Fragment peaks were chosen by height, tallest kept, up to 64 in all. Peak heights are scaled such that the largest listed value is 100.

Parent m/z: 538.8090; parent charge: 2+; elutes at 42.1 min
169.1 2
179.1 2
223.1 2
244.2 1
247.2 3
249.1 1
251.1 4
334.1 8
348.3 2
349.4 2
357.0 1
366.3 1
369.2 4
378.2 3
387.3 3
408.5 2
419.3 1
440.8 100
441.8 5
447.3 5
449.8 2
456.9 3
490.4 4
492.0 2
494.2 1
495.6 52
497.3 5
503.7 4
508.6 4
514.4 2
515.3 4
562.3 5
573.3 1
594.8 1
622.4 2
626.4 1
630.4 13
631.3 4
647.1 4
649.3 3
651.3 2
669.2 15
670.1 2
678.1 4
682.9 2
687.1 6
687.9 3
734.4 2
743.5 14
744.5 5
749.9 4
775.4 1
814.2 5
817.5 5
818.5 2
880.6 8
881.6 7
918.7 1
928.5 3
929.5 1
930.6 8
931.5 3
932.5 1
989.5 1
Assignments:
ion	m/z
y5+	515.3
y6+ +D	630.4
y7+ +L	743.5
y8+ +H	880.6
y8++	440.8
y9++ +V	490.4
b3+ +PVH	334.1
b4+ +L	447.3
b5+ +D	562.3
b6+ +S	649.3
b8+ +PA	817.5
b9+ +I	930.6
y5-H2O+	497.3
y7+ isotope	744.5
b8+ isotope	818.5
b9+ isotope	931.5
Suggested sequence: PVHLDSPAIK [0.99]
Formula: C49H81N13O14
Calculated monoisotopic mass: 1075.6026 Da
Intensity explained: 51%
Bonds covered: 8 of 9
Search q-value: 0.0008
From protein: Alpha-1B-glycoprotein (A1BG, P04217)
Residues: 69-78
Taxon: Homo sapiens
Precursor neutral mass: 1075.603 Da
Residues the ladder does not order: P7-A8

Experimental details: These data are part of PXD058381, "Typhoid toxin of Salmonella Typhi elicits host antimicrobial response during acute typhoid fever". The sample was sourced from Homo sapiens. Digest: trypsin. Tandem mass spectra were obtained on LTQ Orbitrap Elite by means of CID fragmentation. Fragment tolerance: 0.5 m/z.